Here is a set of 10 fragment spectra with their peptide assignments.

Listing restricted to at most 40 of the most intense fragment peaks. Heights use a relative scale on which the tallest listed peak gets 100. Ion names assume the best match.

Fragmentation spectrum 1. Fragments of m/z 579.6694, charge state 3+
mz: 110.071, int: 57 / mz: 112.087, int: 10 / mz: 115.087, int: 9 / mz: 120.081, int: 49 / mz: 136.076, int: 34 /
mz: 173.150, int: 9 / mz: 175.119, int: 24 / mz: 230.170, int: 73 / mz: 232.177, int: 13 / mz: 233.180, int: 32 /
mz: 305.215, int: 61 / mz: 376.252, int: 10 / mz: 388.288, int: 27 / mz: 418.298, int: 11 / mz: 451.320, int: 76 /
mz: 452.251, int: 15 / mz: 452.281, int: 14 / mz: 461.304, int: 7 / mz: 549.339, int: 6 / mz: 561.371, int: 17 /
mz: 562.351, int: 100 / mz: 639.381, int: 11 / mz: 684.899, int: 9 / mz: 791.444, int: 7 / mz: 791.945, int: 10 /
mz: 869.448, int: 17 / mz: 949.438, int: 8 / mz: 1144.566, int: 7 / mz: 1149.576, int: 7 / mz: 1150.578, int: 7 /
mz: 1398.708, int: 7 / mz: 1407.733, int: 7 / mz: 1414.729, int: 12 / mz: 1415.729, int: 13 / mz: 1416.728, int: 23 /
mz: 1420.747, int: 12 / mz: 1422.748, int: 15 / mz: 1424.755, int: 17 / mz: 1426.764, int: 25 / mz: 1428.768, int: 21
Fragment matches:
451.32 → y1 +K[+304.2071]
639.38 → y3 +GM
452.28 → b1 +[+304.2071]-F
869.45 → b4-NH3
112.09 → imm R-NH3
120.08 → imm F
136.08 → imm Y
305.22 → tag ion
Assignment: [+304.2071]-FYRDVLGMK[+304.2071] - very likely, 90%
Share of listed intensity explained: 31%

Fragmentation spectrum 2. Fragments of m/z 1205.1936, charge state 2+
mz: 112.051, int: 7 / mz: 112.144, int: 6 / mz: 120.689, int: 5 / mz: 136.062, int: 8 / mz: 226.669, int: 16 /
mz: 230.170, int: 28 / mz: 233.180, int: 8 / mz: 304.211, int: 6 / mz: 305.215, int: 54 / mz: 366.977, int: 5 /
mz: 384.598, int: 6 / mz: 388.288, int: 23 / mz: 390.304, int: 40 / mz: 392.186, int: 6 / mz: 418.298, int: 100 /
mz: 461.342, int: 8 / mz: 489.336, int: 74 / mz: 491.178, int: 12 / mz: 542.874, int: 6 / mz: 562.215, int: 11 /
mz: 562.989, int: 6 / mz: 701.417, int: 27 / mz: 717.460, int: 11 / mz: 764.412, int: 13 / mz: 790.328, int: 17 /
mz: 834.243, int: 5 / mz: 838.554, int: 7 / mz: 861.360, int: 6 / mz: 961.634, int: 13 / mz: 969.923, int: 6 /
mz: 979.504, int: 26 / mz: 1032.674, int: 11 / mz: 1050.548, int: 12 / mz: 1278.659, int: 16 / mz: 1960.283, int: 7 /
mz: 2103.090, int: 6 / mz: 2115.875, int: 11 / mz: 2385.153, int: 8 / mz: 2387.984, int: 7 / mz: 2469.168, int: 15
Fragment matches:
961.63 → y6
1032.67 → y7 +A
418.30 → b1 +[+304.2071]-L
489.34 → b2 +A
701.42 → b4 +PD
979.50 → b6 +YD
1050.55 → b7 +A
1278.66 → b9 +LD
390.30 → a1
461.34 → a2
491.18 → PDYD internal
562.22 → PDYDA internal
717.46 → VANK[+304.2071] internal
305.22 → tag ion
Assignment: [+304.2071]-LAPDYDALDVANK[+304.2071]IGII - near certain, 99%
Share of listed intensity explained: 63%

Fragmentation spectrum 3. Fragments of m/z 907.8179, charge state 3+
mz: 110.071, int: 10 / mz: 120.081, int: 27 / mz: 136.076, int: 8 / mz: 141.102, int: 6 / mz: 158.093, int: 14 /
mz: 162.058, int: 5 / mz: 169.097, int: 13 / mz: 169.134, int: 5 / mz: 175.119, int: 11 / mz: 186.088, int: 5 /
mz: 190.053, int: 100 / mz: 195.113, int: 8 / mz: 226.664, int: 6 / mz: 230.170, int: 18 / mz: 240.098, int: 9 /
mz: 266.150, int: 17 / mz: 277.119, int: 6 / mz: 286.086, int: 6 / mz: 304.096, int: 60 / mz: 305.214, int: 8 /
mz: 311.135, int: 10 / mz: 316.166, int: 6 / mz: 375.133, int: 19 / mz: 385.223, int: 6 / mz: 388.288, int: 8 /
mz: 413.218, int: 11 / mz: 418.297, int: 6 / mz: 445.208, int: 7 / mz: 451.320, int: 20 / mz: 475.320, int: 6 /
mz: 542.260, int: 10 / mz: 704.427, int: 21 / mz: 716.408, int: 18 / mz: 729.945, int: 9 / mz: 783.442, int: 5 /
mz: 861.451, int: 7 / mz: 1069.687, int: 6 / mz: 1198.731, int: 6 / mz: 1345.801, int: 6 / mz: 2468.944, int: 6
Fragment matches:
451.32 → y1 +K[+304.2071]
1069.69 → y4 +GEK[+304.2071]
1198.73 → y5 +E
1345.80 → y6 +F
729.95 → y7^2 +L
190.05 → b1 +[+42.0106]-M[+15.9949]
304.10 → b2 +N
375.13 → b3 +A
240.10 → b2-CH4SO
286.09 → b2-H2O
311.14 → b3-CH4SO
162.06 → a1
141.10 → AP-CO internal
158.09 → NA-CO internal
169.10 → AP internal
186.09 → NA internal
195.11 → PP internal
266.15 → APP internal
277.12 → FE internal
316.17 → PAF internal
413.22 → PPAF internal
445.21 → PAFE internal
542.26 → PPAFE internal
120.08 → imm F
305.21 → tag ion
Assignment: [+42.0106]-M[+15.9949]NAPPAFESFLLFEGEK[+304.2071]K[+304.2071] - very likely, 90%
Share of listed intensity explained: 74%

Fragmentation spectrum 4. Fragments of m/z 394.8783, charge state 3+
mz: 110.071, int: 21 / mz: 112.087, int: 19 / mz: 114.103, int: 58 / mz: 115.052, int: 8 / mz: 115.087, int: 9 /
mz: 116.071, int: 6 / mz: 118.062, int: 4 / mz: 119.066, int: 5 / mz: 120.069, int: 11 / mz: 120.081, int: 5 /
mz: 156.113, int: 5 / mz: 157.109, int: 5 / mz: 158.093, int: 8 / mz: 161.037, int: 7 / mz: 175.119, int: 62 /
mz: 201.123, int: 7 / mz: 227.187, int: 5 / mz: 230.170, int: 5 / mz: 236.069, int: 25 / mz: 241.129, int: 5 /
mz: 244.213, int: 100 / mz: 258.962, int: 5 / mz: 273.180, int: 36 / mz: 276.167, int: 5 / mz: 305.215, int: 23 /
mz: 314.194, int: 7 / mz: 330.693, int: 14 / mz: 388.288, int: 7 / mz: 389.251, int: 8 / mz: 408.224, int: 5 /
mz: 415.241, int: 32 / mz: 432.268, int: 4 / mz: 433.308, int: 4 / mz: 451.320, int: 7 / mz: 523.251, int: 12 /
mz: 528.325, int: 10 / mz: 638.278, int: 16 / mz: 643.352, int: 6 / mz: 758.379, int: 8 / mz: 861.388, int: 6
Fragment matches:
175.12 → y1 +R
432.27 → y3 +TR
273.18 → y4^2 +L
330.69 → y5^2 +D
408.22 → b1 +[+304.2071]-C
523.25 → b2 +D
638.28 → b3 +D
157.11 → y1-H2O
158.09 → y1-NH3
314.19 → y2-NH3
415.24 → y3-NH3
528.33 → y4-NH3
643.35 → y5-NH3
758.38 → y6-NH3
112.09 → imm R-NH3
305.22 → tag ion
Assignment: [+304.2071]-CDDLTRR - near certain, 99%
Share of listed intensity explained: 45%

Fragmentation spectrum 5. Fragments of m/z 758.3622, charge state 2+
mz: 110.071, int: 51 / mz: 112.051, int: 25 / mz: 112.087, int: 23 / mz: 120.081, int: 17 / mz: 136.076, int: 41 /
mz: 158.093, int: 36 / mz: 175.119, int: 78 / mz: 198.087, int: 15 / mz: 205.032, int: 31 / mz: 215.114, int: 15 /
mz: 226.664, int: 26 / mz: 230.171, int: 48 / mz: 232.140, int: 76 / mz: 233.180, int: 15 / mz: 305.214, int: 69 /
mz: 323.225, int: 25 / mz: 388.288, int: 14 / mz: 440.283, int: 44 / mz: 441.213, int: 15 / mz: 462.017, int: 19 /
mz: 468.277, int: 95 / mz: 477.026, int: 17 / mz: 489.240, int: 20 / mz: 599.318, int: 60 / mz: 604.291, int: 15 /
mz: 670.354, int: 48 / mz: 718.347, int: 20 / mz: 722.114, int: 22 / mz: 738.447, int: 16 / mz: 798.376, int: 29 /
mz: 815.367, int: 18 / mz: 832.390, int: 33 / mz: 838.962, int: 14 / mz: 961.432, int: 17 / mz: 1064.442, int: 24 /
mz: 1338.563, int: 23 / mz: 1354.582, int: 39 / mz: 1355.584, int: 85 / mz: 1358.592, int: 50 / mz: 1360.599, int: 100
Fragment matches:
175.12 → y1 +R
232.14 → y2 +G
489.24 → y5 +AGE
718.35 → y7 +TQ
832.39 → y8 +N
961.43 → y9 +E
1064.44 → y10 +C
798.38 → b4
158.09 → y1-NH3
215.11 → y2-NH3
815.37 → y8-NH3
112.09 → imm R-NH3
120.08 → imm F
305.21 → tag ion
Assignment: [+304.2071]-FCENTQAGEGR - near certain, 99%
Share of listed intensity explained: 33%

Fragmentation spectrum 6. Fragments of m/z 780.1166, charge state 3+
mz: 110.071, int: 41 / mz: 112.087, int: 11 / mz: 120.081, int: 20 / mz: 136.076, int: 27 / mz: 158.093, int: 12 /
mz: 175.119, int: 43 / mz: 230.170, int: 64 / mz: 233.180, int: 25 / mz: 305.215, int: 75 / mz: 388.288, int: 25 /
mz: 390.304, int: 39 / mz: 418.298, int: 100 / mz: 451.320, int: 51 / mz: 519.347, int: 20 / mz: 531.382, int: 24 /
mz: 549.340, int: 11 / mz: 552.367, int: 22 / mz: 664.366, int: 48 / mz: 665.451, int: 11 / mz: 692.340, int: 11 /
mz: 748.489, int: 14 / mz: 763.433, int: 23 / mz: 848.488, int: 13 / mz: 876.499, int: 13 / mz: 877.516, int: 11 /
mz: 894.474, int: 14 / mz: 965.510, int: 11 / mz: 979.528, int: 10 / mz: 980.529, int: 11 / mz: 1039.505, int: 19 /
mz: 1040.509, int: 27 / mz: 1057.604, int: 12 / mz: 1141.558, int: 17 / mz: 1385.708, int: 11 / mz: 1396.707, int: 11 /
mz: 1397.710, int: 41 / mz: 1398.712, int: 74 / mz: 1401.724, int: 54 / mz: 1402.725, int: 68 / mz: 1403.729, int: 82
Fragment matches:
451.32 → y1 +K[+304.2071]
552.37 → y2 +T
665.45 → y3 +L
418.30 → b1 +[+304.2071]-L
549.34 → b2 +M
664.37 → b3 +D
763.43 → b4 +V
894.47 → b5 +M
965.51 → b6 +A
748.49 → y4-CH4SO
390.30 → a1
305.22 → tag ion
Assignment: [+304.2071]-LMDVMAK[+304.2071]EM[+15.9949]LTK[+304.2071] - near certain, 99%
Share of listed intensity explained: 35%

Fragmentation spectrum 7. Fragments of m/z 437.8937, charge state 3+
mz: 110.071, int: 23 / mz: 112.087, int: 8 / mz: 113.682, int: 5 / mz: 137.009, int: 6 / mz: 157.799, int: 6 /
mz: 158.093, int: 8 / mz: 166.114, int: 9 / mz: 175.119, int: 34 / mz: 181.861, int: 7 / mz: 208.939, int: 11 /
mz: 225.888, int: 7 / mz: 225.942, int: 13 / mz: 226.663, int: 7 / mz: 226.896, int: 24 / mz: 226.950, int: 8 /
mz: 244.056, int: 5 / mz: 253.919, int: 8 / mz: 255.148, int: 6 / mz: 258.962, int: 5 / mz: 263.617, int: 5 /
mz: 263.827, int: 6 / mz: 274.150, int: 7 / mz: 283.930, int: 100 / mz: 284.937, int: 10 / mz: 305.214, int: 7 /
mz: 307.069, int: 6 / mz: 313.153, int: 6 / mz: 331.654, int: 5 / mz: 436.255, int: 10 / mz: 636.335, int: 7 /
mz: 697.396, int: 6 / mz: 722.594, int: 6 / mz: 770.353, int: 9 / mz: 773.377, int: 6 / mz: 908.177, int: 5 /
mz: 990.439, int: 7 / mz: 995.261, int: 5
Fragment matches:
175.12 → y1 +R
166.11 → y2^2 +R
274.15 → y4^2 +SE
436.26 → b1 +[+304.2071]-M
636.34 → b3 +AE
158.09 → y1-NH3
112.09 → imm R-NH3
305.21 → tag ion
Assignment: [+304.2071]-MAEESERR - near certain, 99%
Share of listed intensity explained: 22%

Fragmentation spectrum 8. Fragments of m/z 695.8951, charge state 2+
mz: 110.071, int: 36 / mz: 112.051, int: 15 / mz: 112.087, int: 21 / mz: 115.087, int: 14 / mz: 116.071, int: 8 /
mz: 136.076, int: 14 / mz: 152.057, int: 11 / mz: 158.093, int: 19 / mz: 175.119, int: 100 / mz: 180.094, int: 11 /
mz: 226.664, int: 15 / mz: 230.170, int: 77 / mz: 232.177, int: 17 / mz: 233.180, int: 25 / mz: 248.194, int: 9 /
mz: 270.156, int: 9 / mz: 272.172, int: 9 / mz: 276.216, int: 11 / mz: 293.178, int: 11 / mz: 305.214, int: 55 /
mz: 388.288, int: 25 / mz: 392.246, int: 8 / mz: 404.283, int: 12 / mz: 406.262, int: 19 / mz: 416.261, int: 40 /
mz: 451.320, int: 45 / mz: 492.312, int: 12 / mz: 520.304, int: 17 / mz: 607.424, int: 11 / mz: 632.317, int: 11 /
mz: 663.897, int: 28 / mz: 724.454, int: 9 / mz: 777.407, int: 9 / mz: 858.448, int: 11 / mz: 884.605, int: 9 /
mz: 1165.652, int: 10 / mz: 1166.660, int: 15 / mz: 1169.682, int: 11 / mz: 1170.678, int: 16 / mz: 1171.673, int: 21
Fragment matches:
451.32 → y1 +K[+304.2071]
724.45 → y4 +SSV
406.26 → b1 +[+304.2071]-T
520.30 → b2 +N
777.41 → b5-CH4SO
492.31 → a2
663.90 → precursor-CH4SO^2
305.21 → tag ion
Assignment: [+304.2071]-TNM[+15.9949]SSVK[+304.2071] - very likely, 90%
Share of listed intensity explained: 24%

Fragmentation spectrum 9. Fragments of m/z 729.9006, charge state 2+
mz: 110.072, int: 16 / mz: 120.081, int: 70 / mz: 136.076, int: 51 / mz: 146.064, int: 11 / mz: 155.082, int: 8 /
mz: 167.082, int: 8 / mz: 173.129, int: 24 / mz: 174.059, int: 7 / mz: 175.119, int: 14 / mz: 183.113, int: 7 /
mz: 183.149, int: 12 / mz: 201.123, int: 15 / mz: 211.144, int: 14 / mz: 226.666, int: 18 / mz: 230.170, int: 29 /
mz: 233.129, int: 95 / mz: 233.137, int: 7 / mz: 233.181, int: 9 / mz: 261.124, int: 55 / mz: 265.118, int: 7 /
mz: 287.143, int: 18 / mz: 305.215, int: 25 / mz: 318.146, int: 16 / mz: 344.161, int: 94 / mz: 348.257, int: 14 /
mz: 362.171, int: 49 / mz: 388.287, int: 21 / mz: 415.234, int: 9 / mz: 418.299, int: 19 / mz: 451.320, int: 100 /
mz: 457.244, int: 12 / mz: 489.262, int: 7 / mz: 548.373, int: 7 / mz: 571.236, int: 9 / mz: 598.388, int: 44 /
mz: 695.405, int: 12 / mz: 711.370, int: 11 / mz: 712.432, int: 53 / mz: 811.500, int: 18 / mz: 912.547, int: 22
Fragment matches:
451.32 → y1 +K[+304.2071]
598.39 → y2 +F
712.43 → y3 +N
811.50 → y4 +V
912.55 → y5 +T
174.06 → b1 +[+42.0106]-M
287.14 → b2 +L
695.41 → y3-NH3
146.06 → a1
344.16 → PYT-H2O internal
362.17 → PYT internal
120.08 → imm F
136.08 → imm Y
305.22 → tag ion
Assignment: [+42.0106]-MLPYTVNFK[+304.2071] - near certain, 99%
Share of listed intensity explained: 55%

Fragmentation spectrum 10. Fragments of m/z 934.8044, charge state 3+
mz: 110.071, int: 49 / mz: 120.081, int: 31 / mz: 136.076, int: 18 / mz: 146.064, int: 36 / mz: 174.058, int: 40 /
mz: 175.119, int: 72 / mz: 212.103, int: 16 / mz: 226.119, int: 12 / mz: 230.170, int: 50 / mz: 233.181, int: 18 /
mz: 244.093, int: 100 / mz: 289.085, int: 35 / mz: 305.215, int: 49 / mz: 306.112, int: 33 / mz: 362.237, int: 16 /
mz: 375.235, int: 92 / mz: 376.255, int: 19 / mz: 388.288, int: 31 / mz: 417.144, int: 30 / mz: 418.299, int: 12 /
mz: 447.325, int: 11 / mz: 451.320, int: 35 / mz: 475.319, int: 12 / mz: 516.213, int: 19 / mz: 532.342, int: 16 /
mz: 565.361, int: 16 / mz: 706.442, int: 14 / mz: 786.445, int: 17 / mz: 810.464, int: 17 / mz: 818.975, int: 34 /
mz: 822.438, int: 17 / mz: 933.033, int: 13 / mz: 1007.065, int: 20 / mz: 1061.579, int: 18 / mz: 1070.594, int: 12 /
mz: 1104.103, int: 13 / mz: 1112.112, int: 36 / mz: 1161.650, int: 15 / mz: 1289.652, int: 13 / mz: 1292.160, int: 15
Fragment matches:
175.12 → y1 +R
375.24 → y3 +SI
818.98 → y11^2
933.03 → y13^2 +VE
1070.59 → y15^2 +QF
174.06 → b1 +[+42.0106]-M
289.09 → b2 +D
417.14 → b3 +Q
516.21 → b4 +V
810.46 → y11-NH3^2
146.06 → a1
244.09 → DQ internal
120.08 → imm F
305.22 → tag ion
Assignment: [+42.0106]-MDQVM[+15.9949]QFVEPSRQFVK[+304.2071]DSIR - very likely, 90%
Share of listed intensity explained: 52%

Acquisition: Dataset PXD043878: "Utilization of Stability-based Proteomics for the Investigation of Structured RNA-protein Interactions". Source species: Homo sapiens. LNCaP nuclear lysates treated with RNA ligands; SPROX, TPP or triple helix pulldown; iFASP digestion, TMT 16-plex labelling, offline C18 cleanup; LC-MS/MS on Orbitrap Exploris 480. Conditions of this sample: strain: LNCaP; material: nuclear lysate. Protease: trypsin. MS2 spectra: HCD, acquired on Orbitrap Exploris 480.